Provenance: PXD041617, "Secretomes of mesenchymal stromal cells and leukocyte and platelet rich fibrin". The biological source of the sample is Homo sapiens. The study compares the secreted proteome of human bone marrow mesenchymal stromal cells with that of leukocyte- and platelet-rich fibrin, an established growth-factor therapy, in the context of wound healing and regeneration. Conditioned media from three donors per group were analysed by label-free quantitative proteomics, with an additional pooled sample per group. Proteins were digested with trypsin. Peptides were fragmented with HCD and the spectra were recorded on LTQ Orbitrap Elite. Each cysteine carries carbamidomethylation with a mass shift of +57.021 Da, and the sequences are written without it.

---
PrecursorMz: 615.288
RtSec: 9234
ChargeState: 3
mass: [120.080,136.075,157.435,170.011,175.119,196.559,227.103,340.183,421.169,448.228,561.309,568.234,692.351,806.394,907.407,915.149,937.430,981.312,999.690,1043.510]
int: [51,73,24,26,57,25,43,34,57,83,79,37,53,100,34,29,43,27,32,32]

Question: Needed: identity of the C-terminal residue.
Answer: R, that is, arginine.

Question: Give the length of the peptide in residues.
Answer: Number of residues: 14.

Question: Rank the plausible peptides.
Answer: YEQFPELMNMLWSR
Conf.: 0.99

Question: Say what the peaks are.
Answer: 120.080 (imm. F); 136.075 (imm. Y); 175.119 (y1); 227.103 (int PE); 340.183 (int PEL); 421.169 (b3); 448.228 (y3); 561.309 (y4); 568.234 (b4); 692.351 (y5); 806.394 (y6); 907.407 (b7); 937.430 (y7)